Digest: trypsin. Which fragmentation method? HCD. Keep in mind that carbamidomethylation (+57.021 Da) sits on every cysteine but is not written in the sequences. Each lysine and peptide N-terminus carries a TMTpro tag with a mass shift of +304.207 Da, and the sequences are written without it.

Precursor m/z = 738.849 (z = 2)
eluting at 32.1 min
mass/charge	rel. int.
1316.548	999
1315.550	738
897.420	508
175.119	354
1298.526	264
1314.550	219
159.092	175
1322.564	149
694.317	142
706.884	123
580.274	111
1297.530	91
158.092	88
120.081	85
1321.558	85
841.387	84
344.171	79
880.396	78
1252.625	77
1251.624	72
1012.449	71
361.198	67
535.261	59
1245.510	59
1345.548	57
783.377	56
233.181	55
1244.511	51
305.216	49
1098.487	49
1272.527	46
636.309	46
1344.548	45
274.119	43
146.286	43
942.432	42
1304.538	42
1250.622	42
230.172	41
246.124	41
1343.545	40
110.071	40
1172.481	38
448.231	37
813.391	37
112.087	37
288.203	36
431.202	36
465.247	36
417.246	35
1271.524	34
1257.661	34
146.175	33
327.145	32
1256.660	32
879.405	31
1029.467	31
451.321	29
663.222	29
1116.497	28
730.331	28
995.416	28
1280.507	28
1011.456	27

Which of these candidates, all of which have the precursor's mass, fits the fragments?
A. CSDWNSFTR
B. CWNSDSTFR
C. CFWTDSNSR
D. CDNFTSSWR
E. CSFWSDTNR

Selected: D, CDNFTSSWR. Number of matched b and y ions: 3 for A, 3 for B, 3 for C, 15 for D and 3 for E.

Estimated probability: 99%
Peak assignments: 112.087: imm R-NH3, 120.081: imm F, 158.092: y1-NH3+, 159.092: imm W, 175.119: y1+, 305.216: whole tag, 344.171: y2-NH3+, 361.198: y2+, 431.202: y3-NH3+, 448.231: y3+, 465.247: b1+, 535.261: y4+, 580.274: b2+, 636.309: y5+, 694.317: b3+, 730.331: precursor-NH3++, 783.377: y6+, 813.391: a4+, 841.387: b4+, 879.405: y7-H2O+, 880.396: y7-NH3+, 897.420: y7+, 942.432: b5+, 995.416: y8-NH3+, 1011.456: b6-H2O+, 1012.449: y8+, 1029.467: b6+, 1098.487: b7-H2O+, 1116.497: b7+